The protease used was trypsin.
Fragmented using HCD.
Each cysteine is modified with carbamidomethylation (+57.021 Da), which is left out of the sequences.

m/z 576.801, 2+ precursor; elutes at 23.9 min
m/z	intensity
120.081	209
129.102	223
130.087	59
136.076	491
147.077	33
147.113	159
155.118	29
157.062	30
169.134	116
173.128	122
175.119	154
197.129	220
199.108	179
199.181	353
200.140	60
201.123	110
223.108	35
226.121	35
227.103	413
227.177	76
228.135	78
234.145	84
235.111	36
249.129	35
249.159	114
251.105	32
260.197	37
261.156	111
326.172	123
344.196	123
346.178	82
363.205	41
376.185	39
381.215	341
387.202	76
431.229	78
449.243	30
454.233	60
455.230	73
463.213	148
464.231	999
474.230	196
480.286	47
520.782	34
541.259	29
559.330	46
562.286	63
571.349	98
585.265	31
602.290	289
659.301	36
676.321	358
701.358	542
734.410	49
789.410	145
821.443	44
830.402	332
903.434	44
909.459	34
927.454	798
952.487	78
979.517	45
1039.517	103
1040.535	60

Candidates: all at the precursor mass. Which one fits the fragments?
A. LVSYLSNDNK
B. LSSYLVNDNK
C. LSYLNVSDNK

C = LSYLNVSDNK. For the b and y ions, the match counts are 4 for A, 6 for B and 10 for C.

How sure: almost certain, 99%
Explained peaks: 129.10 [y(1)-H2O+] | 130.09 [y(1)-NH3+] | 136.08 [imm Y] | 147.11 [y(1)+] | 173.13 [a(2)+] | 201.12 [b(2)+] | 261.16 [y(2)+] | 346.18 [b(3)-H2O+] | 376.19 [y(3)+] | 463.21 [y(4)+] | 562.29 [y(5)+] | 659.30 [y(6)-NH3+] | 676.32 [y(6)+] | 789.41 [y(7)+] | 952.49 [y(8)+] | 1039.52 [y(9)+]